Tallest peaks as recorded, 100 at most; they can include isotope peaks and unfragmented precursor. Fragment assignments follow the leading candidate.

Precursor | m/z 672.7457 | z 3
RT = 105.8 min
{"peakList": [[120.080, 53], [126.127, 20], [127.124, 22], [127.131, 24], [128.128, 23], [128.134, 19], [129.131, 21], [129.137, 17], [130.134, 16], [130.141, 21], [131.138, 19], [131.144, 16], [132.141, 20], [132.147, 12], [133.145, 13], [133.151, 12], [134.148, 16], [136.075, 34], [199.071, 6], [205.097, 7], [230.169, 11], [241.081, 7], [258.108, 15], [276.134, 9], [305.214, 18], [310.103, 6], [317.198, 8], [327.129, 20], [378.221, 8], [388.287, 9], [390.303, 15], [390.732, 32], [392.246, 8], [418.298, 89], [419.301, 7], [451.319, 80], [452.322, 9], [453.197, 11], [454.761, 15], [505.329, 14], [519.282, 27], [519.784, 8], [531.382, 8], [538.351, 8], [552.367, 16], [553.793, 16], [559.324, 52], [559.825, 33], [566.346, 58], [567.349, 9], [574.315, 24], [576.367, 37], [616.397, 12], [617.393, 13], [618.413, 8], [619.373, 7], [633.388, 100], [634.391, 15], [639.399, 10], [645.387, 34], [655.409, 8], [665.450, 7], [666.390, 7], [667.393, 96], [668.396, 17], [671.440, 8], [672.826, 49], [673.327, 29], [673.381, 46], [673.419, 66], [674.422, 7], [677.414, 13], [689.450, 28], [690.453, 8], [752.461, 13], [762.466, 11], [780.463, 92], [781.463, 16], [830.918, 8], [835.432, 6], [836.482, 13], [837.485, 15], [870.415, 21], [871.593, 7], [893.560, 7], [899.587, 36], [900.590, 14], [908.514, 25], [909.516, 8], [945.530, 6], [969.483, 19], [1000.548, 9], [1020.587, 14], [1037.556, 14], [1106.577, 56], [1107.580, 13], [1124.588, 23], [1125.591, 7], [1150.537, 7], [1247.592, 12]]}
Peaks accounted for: y1 451.319; y2 552.367; y3 665.450; y6 1020.587; y7^2 559.324; b1 418.298; b2 531.382; b3 618.413; b4 689.450; b6 899.587; a1 390.303; a6 871.593; int(PPEE) 453.197; intact tag 305.214; tag reporter 126.127; tag reporter 127.124; tag reporter 127.131; tag reporter 128.128; tag reporter 128.134; tag reporter 129.131; tag reporter 129.137; tag reporter 130.134; tag reporter 130.141; tag reporter 131.138; tag reporter 131.144; tag reporter 132.141; tag reporter 132.147; tag reporter 133.145; tag reporter 133.151; tag reporter 134.148; b1 13C 419.301; y1 13C 452.322; y7^2 13C 559.825; b4 13C 690.453; b6 13C 900.590
ID: (+304.21)-IISAPLPPEELTK(+304.21)
Estimated confidence: confident
Modifications: a TMTpro tag on the N-terminus and a TMTpro tag on K13
Formula: C81[13C]14H160N16[15N]4O26
Monoisotopic mass: 2015.2164 Da
Mass error: -0.5 ppm
Cleavages seen: 9 of 12
Neutral mass: 2015.215 Da

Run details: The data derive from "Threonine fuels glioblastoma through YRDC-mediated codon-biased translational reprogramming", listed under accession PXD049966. The sample is from Homo sapiens. Conditions of this sample: strain: GSC456; material: glioblastoma stem cells; health: glioblastoma; fraction: 04. Digestion: trypsin. Run on Orbitrap Fusion Lumos, fragmented with HCD.